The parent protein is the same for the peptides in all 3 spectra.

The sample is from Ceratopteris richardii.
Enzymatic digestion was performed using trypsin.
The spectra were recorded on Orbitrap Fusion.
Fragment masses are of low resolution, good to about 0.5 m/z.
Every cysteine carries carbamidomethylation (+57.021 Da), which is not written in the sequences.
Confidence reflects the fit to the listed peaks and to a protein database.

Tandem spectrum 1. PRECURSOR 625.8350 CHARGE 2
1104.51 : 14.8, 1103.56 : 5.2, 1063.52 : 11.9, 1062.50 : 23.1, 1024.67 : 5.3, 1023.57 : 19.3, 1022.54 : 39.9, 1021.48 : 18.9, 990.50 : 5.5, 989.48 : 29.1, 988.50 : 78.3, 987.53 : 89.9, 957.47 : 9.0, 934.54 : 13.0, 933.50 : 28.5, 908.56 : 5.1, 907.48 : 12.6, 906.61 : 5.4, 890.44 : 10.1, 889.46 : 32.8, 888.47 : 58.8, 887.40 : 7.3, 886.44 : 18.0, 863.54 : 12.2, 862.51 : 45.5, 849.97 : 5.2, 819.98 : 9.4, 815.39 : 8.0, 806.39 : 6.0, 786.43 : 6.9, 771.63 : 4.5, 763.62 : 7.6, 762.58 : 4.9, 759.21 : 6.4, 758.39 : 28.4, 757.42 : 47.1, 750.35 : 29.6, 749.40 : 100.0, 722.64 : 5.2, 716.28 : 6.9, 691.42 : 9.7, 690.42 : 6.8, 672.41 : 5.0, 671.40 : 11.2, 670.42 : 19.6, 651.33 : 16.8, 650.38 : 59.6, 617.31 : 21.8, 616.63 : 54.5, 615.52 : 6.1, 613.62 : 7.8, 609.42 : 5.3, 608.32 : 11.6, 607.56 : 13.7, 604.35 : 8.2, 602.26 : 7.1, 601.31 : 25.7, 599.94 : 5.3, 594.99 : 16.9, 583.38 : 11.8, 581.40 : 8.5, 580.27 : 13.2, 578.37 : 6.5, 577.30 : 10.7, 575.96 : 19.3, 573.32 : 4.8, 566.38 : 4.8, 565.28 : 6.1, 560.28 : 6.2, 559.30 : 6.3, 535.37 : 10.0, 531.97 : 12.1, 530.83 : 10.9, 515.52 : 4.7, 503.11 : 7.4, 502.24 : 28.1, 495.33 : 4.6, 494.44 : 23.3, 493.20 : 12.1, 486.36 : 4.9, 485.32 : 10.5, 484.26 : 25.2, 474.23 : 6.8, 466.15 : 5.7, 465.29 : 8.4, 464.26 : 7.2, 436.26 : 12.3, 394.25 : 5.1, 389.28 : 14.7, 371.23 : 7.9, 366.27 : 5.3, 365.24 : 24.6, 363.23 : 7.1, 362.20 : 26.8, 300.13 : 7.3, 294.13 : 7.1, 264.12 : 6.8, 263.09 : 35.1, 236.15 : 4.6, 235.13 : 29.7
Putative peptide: TSEALVDVAAFK [99%]
Peak assignments: y7+ 749.40; y6+ 650.38; parent-H2O++ 616.63; y8+ 862.51; y7+ iso1 750.35; y9+ 933.50; b5+ 502.24; b6+ 601.31; b5-H2O+ 484.26; y3+ 365.24; y10+ 1062.50; b9+ 886.44; y6+ iso1 651.33; b11+ 1104.51; b4+ 389.28; y9+ iso1 934.54; y4+ 436.26; y8+ iso1 863.54; y10++ 531.97; y10+ iso1 1063.52; b6-H2O+ 583.38; b5-H2O+ iso1 485.32; y5+ 535.37; b10+ 957.47; b8+ 815.39; b4-H2O+ 371.23; b5+ iso1 503.11; b9+ iso1 887.40; b3-H2O+ 300.13; y2+ 294.13; b6+ iso1 602.26; b7+ 716.28; a5+ 474.23; y3+ iso1 366.27; a6+ 573.32

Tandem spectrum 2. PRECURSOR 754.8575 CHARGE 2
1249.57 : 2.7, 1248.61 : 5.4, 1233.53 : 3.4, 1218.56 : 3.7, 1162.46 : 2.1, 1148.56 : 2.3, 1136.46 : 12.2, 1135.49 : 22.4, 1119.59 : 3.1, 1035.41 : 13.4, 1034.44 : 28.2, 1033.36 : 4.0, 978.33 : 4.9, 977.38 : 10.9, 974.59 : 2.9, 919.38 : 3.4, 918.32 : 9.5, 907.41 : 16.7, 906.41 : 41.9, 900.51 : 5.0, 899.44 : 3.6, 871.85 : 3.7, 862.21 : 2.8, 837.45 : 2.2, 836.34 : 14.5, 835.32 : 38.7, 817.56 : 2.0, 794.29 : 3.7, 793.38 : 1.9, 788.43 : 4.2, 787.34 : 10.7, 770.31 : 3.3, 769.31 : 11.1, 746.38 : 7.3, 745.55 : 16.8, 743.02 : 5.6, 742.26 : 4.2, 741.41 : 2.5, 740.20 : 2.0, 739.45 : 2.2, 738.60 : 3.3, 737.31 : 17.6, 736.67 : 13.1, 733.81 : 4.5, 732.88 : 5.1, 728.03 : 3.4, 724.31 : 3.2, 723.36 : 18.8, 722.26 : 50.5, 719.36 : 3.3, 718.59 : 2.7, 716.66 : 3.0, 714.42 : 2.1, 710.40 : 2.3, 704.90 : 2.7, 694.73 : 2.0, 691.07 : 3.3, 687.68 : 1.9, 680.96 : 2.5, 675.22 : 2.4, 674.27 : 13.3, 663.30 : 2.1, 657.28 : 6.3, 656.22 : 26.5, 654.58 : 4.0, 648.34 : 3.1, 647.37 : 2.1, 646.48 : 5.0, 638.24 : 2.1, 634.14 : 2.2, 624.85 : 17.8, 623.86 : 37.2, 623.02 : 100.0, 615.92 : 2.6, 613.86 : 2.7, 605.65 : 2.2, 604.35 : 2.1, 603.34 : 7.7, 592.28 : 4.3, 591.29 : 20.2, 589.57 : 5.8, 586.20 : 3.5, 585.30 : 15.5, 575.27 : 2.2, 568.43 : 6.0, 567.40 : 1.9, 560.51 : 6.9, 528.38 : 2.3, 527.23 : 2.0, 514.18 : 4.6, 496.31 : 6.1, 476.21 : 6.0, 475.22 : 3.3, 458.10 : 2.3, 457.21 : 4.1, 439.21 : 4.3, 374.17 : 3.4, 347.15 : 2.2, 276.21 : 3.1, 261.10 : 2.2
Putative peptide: EMLTGAAIMDEATR [99%]
Peak assignments: y6+ 722.26; y8+ 906.41; y7+ 835.32; y10+ 1034.44; b7-H2O+ 656.22; y11+ 1135.49; y5+ 591.29; y6+ iso1 723.36; y8+ iso1 907.41; b6-H2O+ 585.30; y7+ iso1 836.34; y10+ iso1 1035.41; b7+ 674.27; y11+ iso1 1136.46; b8-H2O+ 769.31; y9+ 977.38; b8+ 787.34; b9+ 918.32; b6+ 603.34; b7-H2O+ iso1 657.28; y4+ 476.21; y12+ 1248.61; y9+ iso1 978.33; b5-H2O+ 514.18; y5+ iso1 592.28; b8+ iso1 788.43; b4-H2O+ 457.21; b10+ 1033.36; b6-H2O+ iso1 586.20; b3+ 374.17; b12+ 1233.53; b9+ iso1 919.38; b4+ 475.22; b8-H2O+ iso1 770.31; y2+ 276.21; y12+ iso1 1249.57; b7+ iso1 675.22; y3+ 347.15; b2+ 261.10; a6+ 575.27; b6+ iso1 604.35; b11+ 1162.46

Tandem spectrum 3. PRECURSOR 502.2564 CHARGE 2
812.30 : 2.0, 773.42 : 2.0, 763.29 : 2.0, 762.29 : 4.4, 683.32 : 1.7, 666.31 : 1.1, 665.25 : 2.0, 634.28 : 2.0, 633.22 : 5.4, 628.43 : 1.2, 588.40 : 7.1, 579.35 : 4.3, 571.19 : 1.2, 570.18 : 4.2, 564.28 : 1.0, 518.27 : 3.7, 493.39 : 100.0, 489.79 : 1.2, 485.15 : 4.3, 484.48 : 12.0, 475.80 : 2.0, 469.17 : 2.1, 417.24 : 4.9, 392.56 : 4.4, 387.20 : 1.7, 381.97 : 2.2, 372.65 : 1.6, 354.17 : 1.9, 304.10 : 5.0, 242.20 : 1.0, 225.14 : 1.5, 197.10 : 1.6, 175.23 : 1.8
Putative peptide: QIEDTLER [99%]
Peak assignments: parent-H2O++ 493.39; y5+ 633.22; y2+ 304.10; y3+ 417.24; y6+ 762.29; b5-NH3+ 570.18; y4+ 518.27; b4-NH3+ 469.17; y6+ iso1 763.29; y5+ iso1 634.28; b5-NH3+ iso1 571.19

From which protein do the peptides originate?
Glucose-6-phosphate isomerase (KP509_23G047400, A0A8T2S1V8).

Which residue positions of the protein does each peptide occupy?
TSEALVDVAAFK (67-78), QIEDTLER (170-177), EMLTGAAIMDEATR (345-358).

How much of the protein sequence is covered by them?
Coverage = 34/629 residues = 5%.